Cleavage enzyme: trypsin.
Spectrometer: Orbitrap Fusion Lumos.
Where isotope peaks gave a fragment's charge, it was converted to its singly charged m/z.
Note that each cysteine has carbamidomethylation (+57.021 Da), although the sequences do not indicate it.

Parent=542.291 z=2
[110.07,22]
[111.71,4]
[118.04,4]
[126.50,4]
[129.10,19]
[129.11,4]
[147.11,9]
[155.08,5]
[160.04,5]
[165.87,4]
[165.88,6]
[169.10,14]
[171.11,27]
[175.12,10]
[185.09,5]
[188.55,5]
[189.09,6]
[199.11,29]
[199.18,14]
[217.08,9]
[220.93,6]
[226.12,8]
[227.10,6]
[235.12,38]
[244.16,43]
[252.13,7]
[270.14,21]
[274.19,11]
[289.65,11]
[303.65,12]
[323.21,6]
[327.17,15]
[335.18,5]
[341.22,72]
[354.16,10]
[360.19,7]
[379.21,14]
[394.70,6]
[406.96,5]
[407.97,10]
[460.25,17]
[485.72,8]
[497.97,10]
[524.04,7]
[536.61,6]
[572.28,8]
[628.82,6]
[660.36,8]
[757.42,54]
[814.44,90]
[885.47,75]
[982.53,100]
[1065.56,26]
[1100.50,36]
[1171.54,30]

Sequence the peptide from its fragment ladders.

The precursor m/z of 542.291 at charge 2+ translates to a neutral mass of 1082.567 Da.

y series, C-terminal end first, starting from the mass of water plus a proton (19.018):
y1 175.12: +156.10 = R
y2 274.19: +99.07 = V
y 460.25: +186.06 = possibly W, or A + D, or E + G (order not shown)
y 660.36: +200.11 = possibly L/I + S, or T + V (order not shown)
y 757.42: +97.06 = P
y 814.44: +57.02 = G
y 885.47: +71.03 = A
y 982.53: +97.06 = P
The last y ion falls 101.04 short of MH+, which corresponds to T

b fragments, read from the N-terminus, starting with one proton (1.007):
b2 199.11: +198.10 = possibly P + T (order not shown)
b3 270.14: +71.03 = A
b4 327.17: +57.03 = G

Putting the steps together: TPAGP{200.11}{186.06}VR. This is not a full sequence.

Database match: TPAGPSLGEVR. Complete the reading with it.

200.11 = SL (calculated 200.116)
186.06 = GE (calculated 186.064)
Total: 1082.572 Da calculated, 1082.567 Da from the precursor.

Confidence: confident
Fragment assignments:
* 155.08 = internal GP
* 169.10 = internal PA
* 171.11 = a2
* 175.12 = y1
* 185.09 = internal PS
* 199.11 = b2
* 226.12 = internal PAG
* 252.13 = b3-H2O
* 270.14 = b3
* 274.19 = y2
* 327.17 = b4
* 379.21 = y7++
* 460.25 = y4
* 660.36 = y6
* 757.42 = y7
* 814.44 = y8
* 885.47 = y9
* 982.53 = y10